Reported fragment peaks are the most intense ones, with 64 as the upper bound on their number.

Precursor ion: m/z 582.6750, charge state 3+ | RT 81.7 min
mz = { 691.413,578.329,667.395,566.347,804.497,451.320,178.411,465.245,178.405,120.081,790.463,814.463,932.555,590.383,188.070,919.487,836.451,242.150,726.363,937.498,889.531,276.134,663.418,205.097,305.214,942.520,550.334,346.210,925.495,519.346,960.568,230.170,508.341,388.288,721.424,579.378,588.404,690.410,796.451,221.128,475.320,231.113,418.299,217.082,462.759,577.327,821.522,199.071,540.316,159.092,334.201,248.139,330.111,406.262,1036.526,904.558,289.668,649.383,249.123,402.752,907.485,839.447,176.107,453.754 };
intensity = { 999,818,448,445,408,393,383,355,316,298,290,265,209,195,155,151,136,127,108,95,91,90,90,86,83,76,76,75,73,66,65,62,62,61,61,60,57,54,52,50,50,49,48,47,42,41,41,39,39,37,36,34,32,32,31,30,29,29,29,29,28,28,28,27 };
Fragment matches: {"y1 +K[TMTpro]": 451.320, "y2 +D": 566.347, "y3 +T": 667.395, "y3^2+": 334.201, "y4 +F": 814.463, "y5 +Q": 942.520, "b1 +[TMTpro]-C[Carbamidomethyl]": 465.245, "b2 +L": 578.329, "b3 +L": 691.413, "b4 +L": 804.497, "b5 +Q": 932.555, "y3-H2O": 649.383, "y4-H2O": 796.451, "y5-NH3": 925.495, "y5-H2O^2+": 462.759, "a2": 550.334, "a3": 663.418, "a5": 904.558, "int. TD-H2O": 199.071, "int. TD": 217.082, "int. FT-CO": 221.128, "int. FT-H2O": 231.113, "int. LQ": 242.150, "int. QF-CO": 248.139, "int. FT": 249.123, "int. QF": 276.134, "immonium F": 120.081, "intact tag": 305.214}
Candidate sequences: {"[TMTpro]-C[Carbamidomethyl]LLLQFTDK[TMTpro]": "99%"}
Precursor mass error: -0.6 ppm
Explained intensity: 64%
Cleavages seen: 8 of 8
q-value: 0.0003
Termini: one end was not made by the enzyme

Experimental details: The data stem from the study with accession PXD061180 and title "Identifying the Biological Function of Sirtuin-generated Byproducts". The sample was taken from Homo sapiens. Sample details: strain: HCT116; material: cell lysate; extract: soluble fraction after 48-58 °C heat gradient; multiplexed treatments: water control, O-acetyl-ADP-ribose, ADP-ribose, nicotinamide, NAD, AMP (1 mM each). The peptides come from proteins digested with trypsin. Instrument and fragmentation method: Orbitrap Fusion Lumos, HCD.